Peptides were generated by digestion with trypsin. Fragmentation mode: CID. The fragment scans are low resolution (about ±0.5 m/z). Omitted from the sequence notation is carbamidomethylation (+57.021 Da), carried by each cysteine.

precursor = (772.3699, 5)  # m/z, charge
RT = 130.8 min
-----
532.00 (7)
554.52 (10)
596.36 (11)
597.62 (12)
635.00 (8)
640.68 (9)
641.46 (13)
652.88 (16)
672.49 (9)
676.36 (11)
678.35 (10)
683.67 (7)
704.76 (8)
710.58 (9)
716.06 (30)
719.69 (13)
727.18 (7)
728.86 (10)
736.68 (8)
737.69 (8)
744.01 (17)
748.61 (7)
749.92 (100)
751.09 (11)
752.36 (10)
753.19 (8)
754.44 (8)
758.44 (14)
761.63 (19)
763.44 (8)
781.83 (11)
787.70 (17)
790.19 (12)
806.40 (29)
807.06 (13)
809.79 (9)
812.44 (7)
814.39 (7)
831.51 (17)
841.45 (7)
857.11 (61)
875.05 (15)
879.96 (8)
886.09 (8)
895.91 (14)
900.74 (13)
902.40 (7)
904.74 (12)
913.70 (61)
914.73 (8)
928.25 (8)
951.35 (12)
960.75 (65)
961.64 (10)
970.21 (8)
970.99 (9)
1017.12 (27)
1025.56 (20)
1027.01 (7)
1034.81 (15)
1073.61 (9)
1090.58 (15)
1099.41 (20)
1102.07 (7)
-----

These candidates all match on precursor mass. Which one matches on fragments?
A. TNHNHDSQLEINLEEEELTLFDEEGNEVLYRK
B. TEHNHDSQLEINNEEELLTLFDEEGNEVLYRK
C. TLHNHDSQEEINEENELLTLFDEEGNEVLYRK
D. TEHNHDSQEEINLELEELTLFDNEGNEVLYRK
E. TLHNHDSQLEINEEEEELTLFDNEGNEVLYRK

B: TEHNHDSQLEINNEEELLTLFDEEGNEVLYRK. Matching the b and y ions to the spectrum gives 18 for A, 25 for B, 23 for C, 12 for D and 14 for E.

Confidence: almost certain
Ion assignments: 749.92 is b19^3 or y12^2; 960.75 is b16^2; 857.11 is y14^2; 913.70 is y15^2; 1017.12 is b17^2; 831.51 is b14^2; 652.88 is b11^2; 1034.81 is y17^2; 895.91 is b15^2; 596.36 is b10^2; 678.35 is y5; 1073.61 is b18^2; 970.21 is y16^2; 532.00 is b9^2